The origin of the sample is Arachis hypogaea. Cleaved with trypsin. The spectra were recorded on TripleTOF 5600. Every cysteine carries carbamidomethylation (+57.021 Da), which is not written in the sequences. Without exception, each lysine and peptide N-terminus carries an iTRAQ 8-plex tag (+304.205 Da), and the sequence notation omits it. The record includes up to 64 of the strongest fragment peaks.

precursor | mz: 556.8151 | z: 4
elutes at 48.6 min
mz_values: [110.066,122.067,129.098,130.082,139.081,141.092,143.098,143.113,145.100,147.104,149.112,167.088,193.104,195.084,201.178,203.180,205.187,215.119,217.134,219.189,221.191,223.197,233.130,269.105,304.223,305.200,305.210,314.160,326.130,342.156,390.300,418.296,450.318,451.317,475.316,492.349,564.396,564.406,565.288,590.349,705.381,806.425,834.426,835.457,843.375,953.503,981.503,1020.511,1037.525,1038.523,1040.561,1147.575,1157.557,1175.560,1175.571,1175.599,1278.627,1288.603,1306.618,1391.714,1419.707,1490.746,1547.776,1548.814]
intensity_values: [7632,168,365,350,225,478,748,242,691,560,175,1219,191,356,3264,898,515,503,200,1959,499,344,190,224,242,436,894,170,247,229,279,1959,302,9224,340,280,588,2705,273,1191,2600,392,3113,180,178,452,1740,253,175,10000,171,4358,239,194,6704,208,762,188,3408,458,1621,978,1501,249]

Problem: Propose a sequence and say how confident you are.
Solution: LGDDEFGHMLAGILK
Certainty: very strong, 99%

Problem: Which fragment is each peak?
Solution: internal GHM (326.13) | a1 (390.30) | b1 (418.30) | y1 (451.32) | b2 (475.32) | y2 (564.41) | b3 (590.35) | b4 (705.38) | a5 (806.43) | b5 (834.43) | a6 (953.50) | b6 (981.50) | b7-H2O (1020.51) | b7 (1038.52) | a8 (1147.58) | b8-H2O (1157.56) | b8 (1175.56) | a9 (1278.63) | b9-H2O (1288.60) | b9 (1306.62) | a10 (1391.71) | b10 (1419.71) | b11 (1490.75) | b12 (1547.78)

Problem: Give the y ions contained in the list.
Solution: y1 and y2.

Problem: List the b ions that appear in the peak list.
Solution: b1, b2, b3, b4, b5, b6, b7, b8, b9, b10, b11 and b12.

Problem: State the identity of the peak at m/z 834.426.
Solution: The peak at m/z 834.426 belongs to b5, i.e. the first 5 residues (LGDDE), charge 1+.

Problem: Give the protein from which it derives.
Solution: fructokinase (Ahy_B08g094306, A0A444Y8R8), residues 68 to 82; it is shared, with other genes numbering 2.